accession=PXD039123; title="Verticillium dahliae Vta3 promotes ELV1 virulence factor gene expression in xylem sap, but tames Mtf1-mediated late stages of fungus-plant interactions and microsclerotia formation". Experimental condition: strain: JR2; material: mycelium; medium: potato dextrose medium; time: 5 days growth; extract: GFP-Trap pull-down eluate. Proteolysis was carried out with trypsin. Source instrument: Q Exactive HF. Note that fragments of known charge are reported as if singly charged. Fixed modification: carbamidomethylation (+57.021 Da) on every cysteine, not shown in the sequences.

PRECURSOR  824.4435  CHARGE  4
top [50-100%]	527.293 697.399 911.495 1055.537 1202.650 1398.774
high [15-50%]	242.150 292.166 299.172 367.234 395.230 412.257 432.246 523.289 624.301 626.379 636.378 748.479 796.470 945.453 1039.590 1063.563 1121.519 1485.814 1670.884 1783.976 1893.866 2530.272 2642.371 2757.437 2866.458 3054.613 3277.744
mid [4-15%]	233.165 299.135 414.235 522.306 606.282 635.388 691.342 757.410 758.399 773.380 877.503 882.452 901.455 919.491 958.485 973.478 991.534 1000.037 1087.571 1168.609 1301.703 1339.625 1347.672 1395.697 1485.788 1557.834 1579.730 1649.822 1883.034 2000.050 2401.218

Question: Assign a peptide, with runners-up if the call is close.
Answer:
- QLGLQLIENCKDVLNASPVYKDVAVPTGPR [0.99]

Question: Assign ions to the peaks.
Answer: 1398.774 y13, 527.293 y5, 911.495 y9, 1202.650 y11, 697.399 y7, 1039.590 y10, 796.470 y8, 299.172 b3, 367.234 VAVP internal, 1783.976 y17, 636.378 b6-NH3, 2866.458 y26-NH3, 523.289 b5-NH3, 242.150 b2, 1670.884 y16, 395.230 b4-NH3, 412.257 b4, 748.479 b7-H2O, 1485.814 y14, 292.166 YK internal, 2642.371 y24, 877.503 b8-H2O, 1883.034 y18, 522.306 b5-H2O, 635.388 b6-H2O, 1301.703 y12, 1395.697 b12-NH3, 414.235 KDVA internal

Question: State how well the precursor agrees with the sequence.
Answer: The m/z calculates to 824.4433, so the error is +0.2 ppm.

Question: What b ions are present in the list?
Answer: b2, b3 and b4.

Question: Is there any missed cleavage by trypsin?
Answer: Yes, 2; the enzyme did not cut after K11 and K21.

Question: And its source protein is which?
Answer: Fatty acid synthase subunit alpha (BJF96_g3445, A0AA45ANV7), residues 466 to 495 (other genes whose proteins hold it: 1).